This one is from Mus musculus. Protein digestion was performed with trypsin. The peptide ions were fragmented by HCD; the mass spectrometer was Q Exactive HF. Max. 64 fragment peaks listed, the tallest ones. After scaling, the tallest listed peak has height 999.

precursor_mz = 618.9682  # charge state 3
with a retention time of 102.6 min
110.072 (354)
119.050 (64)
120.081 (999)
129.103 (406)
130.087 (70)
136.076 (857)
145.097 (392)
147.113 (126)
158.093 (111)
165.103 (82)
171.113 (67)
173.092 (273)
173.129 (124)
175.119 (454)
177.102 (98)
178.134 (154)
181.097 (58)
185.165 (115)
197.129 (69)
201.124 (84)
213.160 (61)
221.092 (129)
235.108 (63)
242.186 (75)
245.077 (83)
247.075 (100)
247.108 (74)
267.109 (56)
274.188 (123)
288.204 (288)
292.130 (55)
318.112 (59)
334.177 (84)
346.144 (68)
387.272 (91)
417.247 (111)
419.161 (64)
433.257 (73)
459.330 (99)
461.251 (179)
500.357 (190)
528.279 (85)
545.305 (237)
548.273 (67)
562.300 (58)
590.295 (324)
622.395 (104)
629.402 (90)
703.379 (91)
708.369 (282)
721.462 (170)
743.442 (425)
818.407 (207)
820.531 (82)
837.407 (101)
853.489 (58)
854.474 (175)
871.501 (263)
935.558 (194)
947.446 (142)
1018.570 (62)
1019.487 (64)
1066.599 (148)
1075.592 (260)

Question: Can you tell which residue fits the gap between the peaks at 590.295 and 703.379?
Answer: The gap equals 113.084 and corresponds to leucine or isoleucine (L/I), which has a residue mass of 113.084.

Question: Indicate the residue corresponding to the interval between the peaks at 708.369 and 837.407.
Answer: The gap is 129.038, which matches glutamate (E), residue mass 129.043.

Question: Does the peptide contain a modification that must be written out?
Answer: Yes. Modification list: cyclisation to pyroglutamate on the N-terminus.

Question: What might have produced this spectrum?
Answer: [Gln->pyro-Glu]-QLVHELDEAEYQEIR
Estimated probability: 0.99
Alternative assignments: none

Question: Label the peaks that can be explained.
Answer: y1 = 175.119 | y2 = 288.204 | y3 = 417.247 | y4 = 545.305 | y5 = 708.369 | y6 = 837.407 | b4 = 461.251 | b5 = 590.295 | b6 = 703.379 | b7 = 818.407 | b8 = 947.446 | y1-NH3 = 158.093 | y4-NH3 = 528.279 | y8-H2O = 1019.487 | a2 = 197.129 | a4 = 433.257 | a5 = 562.300 | imm H = 110.072 | imm Y = 136.076

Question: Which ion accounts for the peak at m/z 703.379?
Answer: That peak, m/z 703.379, is b6: the first 6 residues (QLVHEL), charge 1+.

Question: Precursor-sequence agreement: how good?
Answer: From the calculated m/z, 618.9671, an error of +1.7 ppm follows.

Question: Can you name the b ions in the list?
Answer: b4, b5, b6, b7 and b8.